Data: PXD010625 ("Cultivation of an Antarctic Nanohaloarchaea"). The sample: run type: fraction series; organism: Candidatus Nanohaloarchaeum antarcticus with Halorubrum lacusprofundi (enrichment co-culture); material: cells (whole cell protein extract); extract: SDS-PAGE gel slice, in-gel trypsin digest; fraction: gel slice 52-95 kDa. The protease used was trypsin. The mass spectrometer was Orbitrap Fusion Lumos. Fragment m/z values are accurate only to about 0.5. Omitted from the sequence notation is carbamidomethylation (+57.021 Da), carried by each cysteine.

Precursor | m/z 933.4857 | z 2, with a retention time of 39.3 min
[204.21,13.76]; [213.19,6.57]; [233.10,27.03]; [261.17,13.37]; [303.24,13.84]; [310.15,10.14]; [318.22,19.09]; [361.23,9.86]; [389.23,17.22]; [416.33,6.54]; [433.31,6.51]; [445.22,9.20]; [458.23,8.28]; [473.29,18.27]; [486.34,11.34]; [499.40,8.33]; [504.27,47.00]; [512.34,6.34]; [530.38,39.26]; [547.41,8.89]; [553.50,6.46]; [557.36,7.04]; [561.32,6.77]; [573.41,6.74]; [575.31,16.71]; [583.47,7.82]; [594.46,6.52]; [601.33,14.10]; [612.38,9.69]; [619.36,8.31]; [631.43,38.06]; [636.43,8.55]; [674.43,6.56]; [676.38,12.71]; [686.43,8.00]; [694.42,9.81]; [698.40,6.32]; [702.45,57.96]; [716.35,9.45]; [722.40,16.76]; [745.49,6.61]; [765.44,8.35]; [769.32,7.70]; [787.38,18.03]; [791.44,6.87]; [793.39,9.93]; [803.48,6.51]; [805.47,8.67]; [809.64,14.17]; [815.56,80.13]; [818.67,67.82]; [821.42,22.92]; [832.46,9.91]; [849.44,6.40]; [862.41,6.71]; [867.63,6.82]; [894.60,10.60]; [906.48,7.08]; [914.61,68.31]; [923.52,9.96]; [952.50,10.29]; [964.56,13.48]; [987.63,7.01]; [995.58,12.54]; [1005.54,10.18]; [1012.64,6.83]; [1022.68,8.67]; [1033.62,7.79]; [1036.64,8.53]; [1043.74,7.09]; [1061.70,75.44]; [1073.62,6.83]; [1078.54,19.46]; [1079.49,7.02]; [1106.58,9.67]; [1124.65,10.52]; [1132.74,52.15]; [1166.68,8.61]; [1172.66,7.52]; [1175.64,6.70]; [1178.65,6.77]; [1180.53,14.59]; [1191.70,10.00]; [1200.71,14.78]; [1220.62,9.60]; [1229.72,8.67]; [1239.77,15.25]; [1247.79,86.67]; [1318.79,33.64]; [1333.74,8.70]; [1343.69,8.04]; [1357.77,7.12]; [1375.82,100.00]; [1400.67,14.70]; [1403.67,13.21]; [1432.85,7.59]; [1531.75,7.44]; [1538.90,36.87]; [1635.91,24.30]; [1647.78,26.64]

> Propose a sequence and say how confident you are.
ETPYGADAFVLATGGLVGK, 0.99

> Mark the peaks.
204.21: y2, 213.19: b2-H2O, 303.24: y3, 310.15: b3-H2O, 416.33: y4, 473.29: b4-H2O or y5, 512.34: y6-H2O, 530.38: y6, 601.33: b6-H2O, 619.36: b6, 631.43: y7, 702.45: y8, 716.35: b7-H2O, 787.38: b8-H2O, 805.47: b8, 809.64: y17-H2O 2+, 815.56: y9, 818.67: y17 2+, 914.61: y10, 952.50: b9, 1033.62: b10-H2O, 1043.74: y11-H2O, 1061.70: y11, 1132.74: y12, 1229.72: y13-H2O, 1247.79: y13, 1318.79: y14, 1357.77: y15-H2O, 1375.82: y15, 1432.85: b15-H2O, 1538.90: y16, 1635.91: y17

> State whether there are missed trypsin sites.
Missed sites: 0.

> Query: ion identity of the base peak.
Identity of m/z 1375.82: y15 - the last 15 residues (GADAFVLATGGLVGK), charge 1+.

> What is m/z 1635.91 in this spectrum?
For m/z 1635.91, the assignment is y17: the last 17 residues (PYGADAFVLATGGLVGK), charge 1+.

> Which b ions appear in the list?
b6, b8 and b9.